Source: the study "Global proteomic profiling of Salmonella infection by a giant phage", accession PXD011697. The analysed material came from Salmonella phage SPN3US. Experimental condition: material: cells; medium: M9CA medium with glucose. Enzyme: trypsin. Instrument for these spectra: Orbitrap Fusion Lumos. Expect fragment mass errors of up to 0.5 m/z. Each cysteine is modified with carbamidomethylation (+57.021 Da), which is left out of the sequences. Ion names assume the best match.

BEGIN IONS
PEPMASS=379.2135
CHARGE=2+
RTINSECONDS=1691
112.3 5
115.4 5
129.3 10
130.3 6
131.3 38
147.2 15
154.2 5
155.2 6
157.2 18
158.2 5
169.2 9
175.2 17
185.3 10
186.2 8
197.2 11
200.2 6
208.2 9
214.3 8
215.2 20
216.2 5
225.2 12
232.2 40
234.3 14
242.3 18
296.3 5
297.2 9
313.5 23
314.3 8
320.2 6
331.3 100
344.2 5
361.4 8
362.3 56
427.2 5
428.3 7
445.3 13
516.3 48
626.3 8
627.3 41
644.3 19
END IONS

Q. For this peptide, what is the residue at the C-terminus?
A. Lysine (K).

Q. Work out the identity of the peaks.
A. 147.2 = y1 +K, 234.3 = y2 +S, 331.3 = y3 +P, 445.3 = y4 +N, 516.3 = y5 +A, 644.3 = y6 +Q, 242.3 = b2 +LQ, 428.3 = y4-NH3, 626.3 = y6-H2O, 225.2 = b2-NH3, 296.3 = b3-NH3

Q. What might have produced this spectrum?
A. LQANPSK
ID confidence: 99%

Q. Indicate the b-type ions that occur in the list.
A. b2.